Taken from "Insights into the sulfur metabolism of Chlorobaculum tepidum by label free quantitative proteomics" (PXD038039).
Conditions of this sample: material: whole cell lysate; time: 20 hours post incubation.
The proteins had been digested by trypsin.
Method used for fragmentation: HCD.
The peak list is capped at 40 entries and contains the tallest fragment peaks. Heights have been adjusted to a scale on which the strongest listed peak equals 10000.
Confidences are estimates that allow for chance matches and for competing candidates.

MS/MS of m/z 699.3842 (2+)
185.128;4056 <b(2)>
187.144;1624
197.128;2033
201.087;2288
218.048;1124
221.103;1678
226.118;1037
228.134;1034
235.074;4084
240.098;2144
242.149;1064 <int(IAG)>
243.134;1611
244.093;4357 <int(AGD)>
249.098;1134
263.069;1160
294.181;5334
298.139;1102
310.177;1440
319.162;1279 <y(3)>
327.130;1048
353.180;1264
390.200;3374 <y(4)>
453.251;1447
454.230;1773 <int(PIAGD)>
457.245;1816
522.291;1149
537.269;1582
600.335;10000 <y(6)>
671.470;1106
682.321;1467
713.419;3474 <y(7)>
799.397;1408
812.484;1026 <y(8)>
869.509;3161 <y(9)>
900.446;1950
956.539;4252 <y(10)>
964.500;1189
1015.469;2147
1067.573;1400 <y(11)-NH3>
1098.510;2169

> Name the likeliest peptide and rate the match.
IAEQSGVLPIAGDK
Estimated probability: 99%

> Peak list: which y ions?
y3, y4, y6, y7, y8, y9 and y10.

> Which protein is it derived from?
Nudix/MutT family protein (CT0729, Q8KEG0), residues 8 to 21.

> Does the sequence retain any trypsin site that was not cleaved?
No missed cleavages.

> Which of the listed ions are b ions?
b2.